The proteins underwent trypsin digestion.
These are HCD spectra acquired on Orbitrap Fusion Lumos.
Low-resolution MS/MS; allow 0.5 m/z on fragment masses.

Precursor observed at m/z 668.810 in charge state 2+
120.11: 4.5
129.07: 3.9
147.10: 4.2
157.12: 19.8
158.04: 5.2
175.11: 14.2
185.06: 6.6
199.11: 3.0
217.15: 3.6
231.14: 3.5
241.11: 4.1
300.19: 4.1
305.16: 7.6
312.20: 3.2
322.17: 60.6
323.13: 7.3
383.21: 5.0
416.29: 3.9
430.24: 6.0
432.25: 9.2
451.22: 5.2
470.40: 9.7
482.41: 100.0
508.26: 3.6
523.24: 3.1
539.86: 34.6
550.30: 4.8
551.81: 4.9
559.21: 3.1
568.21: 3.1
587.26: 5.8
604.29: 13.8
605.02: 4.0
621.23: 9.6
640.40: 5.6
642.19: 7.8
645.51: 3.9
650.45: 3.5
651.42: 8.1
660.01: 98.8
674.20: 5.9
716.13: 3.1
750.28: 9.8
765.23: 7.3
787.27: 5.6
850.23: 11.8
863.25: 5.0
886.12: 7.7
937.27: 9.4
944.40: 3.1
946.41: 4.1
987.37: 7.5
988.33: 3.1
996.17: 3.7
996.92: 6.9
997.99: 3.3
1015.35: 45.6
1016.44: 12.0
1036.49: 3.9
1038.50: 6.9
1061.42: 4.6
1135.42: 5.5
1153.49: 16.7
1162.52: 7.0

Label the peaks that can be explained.
175.11 (y1), 322.17 (y2), 451.22 (y3), 550.30 (y4), 621.23 (y5), 750.28 (y6), 482.41 (y8(2+)), 539.86 (y9(2+)), 587.26 (b5), 716.13 (b6), 787.27 (b7), 1015.35 (b9), 1162.52 (b10), 157.12 (y1-H2O), 305.16 (y2-NH3), 946.41 (y8-NH3), 1061.42 (y9-NH3), 241.11 (b2-H2O), 231.14 (a2), 559.21 (a5), 987.37 (a9), 604.29 (y10(2+) or y5-NH3), 660.01 (prec-H2O(2+)), 120.11 (F immonium), 1016.44 (b9+i)

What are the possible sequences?
EEDGREAVEFR
Estimated probability: 99%
Alternatives: none in contention